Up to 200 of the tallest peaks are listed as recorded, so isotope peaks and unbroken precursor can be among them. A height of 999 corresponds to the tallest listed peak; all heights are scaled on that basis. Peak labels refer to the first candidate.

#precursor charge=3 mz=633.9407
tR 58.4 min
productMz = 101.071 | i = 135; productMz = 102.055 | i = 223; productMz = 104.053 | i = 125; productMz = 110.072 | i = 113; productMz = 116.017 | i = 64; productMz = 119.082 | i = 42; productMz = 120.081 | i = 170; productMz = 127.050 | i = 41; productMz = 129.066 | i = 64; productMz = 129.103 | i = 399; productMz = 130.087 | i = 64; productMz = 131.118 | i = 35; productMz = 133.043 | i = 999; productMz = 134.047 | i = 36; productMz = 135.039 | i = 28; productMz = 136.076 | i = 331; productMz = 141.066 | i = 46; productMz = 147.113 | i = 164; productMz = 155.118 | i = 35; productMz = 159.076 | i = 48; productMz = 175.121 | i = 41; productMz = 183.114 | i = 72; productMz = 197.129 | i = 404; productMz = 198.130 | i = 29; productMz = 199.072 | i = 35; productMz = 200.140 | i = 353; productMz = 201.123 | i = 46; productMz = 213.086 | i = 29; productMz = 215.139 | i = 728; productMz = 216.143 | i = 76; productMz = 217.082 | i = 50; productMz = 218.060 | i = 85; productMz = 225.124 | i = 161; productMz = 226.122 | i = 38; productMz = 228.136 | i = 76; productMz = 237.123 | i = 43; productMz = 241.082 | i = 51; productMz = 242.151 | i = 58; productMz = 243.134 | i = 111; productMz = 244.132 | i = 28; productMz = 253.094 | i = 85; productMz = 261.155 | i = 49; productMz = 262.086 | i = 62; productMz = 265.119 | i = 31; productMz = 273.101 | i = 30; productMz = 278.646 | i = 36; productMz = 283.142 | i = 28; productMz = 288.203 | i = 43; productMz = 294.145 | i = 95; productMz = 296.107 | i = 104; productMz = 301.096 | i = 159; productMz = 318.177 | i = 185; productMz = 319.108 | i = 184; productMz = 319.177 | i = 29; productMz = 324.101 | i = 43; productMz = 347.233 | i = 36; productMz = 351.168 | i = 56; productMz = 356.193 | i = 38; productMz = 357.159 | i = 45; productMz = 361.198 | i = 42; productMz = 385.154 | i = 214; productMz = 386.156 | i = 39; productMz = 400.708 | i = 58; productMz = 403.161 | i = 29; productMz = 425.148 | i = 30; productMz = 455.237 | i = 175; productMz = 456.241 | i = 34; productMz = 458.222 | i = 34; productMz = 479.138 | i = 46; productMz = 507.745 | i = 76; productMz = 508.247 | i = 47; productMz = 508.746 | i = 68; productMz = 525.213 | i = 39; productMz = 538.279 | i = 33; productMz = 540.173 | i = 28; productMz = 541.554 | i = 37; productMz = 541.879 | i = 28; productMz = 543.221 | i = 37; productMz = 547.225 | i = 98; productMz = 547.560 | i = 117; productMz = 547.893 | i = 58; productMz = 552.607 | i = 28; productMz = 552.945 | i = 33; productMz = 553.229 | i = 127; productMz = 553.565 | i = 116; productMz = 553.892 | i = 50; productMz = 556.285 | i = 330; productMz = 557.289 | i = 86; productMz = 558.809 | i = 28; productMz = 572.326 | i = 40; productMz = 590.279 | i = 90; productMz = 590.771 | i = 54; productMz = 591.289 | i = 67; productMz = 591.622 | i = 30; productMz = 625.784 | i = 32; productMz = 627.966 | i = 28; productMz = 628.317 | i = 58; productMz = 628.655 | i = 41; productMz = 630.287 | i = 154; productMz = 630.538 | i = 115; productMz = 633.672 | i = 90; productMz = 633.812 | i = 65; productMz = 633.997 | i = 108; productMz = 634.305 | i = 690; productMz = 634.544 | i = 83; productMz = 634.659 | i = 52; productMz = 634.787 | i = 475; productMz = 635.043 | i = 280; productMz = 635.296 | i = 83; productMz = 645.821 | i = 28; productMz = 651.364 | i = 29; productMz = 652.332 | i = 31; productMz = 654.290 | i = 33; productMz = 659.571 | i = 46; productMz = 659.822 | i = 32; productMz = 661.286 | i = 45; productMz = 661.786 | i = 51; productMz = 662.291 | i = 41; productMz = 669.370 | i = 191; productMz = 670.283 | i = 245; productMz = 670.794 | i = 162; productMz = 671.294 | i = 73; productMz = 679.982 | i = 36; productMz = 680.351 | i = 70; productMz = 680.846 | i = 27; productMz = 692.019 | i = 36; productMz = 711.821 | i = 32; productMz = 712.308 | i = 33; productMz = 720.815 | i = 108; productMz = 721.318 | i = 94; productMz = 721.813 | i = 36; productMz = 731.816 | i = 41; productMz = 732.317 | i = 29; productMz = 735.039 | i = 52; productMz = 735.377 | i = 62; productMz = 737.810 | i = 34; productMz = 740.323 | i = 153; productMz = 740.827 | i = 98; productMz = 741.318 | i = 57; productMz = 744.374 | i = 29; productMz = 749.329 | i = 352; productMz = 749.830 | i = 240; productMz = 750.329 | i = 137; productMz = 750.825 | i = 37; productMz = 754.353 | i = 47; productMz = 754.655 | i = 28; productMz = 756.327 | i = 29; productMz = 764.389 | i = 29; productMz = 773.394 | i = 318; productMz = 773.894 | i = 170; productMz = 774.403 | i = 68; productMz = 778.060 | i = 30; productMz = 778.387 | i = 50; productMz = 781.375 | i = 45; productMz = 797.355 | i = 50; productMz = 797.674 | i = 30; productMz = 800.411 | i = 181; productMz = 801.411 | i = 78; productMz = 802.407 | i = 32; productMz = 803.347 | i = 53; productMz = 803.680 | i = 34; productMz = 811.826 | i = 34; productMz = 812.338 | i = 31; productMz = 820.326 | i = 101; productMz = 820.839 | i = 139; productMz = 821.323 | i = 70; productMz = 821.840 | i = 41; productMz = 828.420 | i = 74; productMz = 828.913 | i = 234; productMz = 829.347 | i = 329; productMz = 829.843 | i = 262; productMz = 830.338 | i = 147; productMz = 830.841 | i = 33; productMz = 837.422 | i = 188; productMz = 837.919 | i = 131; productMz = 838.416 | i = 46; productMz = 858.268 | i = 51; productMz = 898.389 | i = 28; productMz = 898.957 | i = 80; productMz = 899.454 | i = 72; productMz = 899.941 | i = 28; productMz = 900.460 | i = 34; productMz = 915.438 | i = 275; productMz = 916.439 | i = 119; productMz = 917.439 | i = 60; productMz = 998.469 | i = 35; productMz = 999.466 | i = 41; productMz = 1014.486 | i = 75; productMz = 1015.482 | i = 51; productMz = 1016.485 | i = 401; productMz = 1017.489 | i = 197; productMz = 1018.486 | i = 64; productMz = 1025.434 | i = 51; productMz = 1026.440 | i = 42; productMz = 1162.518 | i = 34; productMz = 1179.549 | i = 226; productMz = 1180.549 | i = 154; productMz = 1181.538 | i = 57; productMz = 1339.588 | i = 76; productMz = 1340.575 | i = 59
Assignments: 102.055 a1, 104.053 Imm-M, 110.072 Imm-H, 129.103 y1-H2O, 130.087 y1-NH3, 133.043 Imm-C(cam), 134.047 Imm-C(cam) iso1, 136.076 Imm-Y, 141.066 int. GT-H2O, 147.113 y1, 159.076 int. GT, 199.072 int. TD-H2O, 215.139 a2, 216.143 a2 iso1, 217.082 int. TD, 218.060 int. C[+57.0215]G, 225.124 b2-H2O, 237.123 int. YT-CO, 243.134 b2, 244.132 y2-NH3, 261.155 y2, 262.086 int. TC[+57.0215], 265.119 int. YT, 278.646 y5^2+, 296.107 int. C[+57.0215]Y-CO, 301.096 int. C[+57.0215]GT-H2O, 318.177 y3, 319.108 int. C[+57.0215]GT, 319.177 y3 iso1, 324.101 int. C[+57.0215]Y, 385.154 b3-H2O, 386.156 b3-H2O iso1, 400.708 y7^2+, 403.161 b3, 425.148 int. TC[+57.0215]Y, 455.237 y4, 456.241 y4 iso1, 458.222 y8^2+, 479.138 int. C[+57.0215]GTC[+57.0215], 538.279 y5-H2O, 543.221 b5-H2O, 553.229 y14^3+, 553.565 y14^3+ iso1, 556.285 y5, 557.289 y5 iso1, 590.279 y10^2+, 651.364 y6-H2O, 661.286 y11-H2O^2+, 661.786 y11-NH3^2+, 662.291 y11-NH3^2+ iso1, 669.370 y6, 712.308 y12-NH3^2+, 720.815 y12^2+, 721.318 y12^2+ iso1, 721.813 y12^2+ iso2, 740.323 y13-H2O^2+, 740.827 y13-H2O^2+ iso1, 749.329 y13^2+, 749.830 y13^2+ iso1, 750.329 y13^2+ iso2, 750.825 y13^2+ iso3, 800.411 y7, 801.411 y7 iso1, 820.326 b14^2+, 829.347 y14^2+, 829.843 y14^2+ iso1, 830.338 y14^2+ iso2, 830.841 y14^2+ iso3, 915.438 y8, 916.439 y8 iso1, 917.439 y8 iso2, 998.469 y9-H2O, 999.466 y9-NH3, 1016.485 y9, 1017.489 y9 iso1, 1018.486 y9 iso2, 1162.518 y10-NH3, 1179.549 y10, 1180.549 y10 iso1, 1339.588 y11
Peptide call: ELC[+57.0215]GTC[+57.0215]YTDMITHGNK
Confidence: 0.99
Modifications: carbamidomethylation on C3 and carbamidomethylation on C6; Monoisotopic mass: 1898.7961 Da; Cleavages seen: 14 of 15; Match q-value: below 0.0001; Residues whose order the peaks leave open: E1-L2

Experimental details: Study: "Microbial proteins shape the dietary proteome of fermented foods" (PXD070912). Digested with trypsin. Setup: Orbitrap Exploris 480, HCD.